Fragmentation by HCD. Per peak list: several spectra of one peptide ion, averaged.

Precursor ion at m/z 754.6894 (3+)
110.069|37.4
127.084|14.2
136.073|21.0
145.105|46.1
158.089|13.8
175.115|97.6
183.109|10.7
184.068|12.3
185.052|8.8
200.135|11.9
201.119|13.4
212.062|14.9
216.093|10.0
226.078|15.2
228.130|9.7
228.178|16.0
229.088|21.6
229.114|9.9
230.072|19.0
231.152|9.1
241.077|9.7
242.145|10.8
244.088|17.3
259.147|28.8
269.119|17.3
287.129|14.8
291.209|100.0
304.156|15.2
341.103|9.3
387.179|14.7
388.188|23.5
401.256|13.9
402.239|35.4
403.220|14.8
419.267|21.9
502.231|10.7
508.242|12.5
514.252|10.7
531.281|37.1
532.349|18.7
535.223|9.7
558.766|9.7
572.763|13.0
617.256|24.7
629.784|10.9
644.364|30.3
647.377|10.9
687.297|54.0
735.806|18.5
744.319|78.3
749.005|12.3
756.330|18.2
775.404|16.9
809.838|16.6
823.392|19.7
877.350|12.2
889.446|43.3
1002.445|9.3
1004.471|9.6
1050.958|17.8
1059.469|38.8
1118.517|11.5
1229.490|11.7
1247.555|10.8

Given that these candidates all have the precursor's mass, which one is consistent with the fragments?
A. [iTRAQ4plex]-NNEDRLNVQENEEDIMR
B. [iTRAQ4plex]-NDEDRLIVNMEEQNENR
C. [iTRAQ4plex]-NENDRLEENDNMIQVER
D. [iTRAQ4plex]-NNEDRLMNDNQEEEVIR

Choose C, [iTRAQ4plex]-NENDRLEENDNMIQVER.

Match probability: 0.99
Identified fragments: cleaved tag (145.105) | y1-NH3+ (158.089) | y1+ (175.115) | internal QV-CO (200.135) | internal VE-CO (201.119) | internal EN-CO (216.093) | internal EN-H2O (226.078) | internal QV (228.130) | internal VE (229.114) | internal ND (230.072) | a1+ (231.152) | internal IQ (242.145) | internal EN (244.088) | b1+ (259.147) | y2-NH3+ (287.129) | y2+ (304.156) | b5++ (387.179) | b2+ (388.188) | y3+ (403.220) | b3+ (502.231) | b7++ (508.242) | y4-NH3+ (514.252) | y4+ (531.281) | b8++ (572.763) | b4+ (617.256) | b9++ (629.784) | y5+ (644.364) | b10++ (687.297) | b11-NH3++ (735.806) | b11++ (744.319) | precursor-NH3+++ (749.005) | b5-NH3+ (756.330) | y6+ (775.404) | b12++ (809.838) | y13++ (823.392) | y7+ (889.446) | y16++ (1002.445) | y8+ (1004.471) | y9+ (1118.517) | y10+ (1247.555)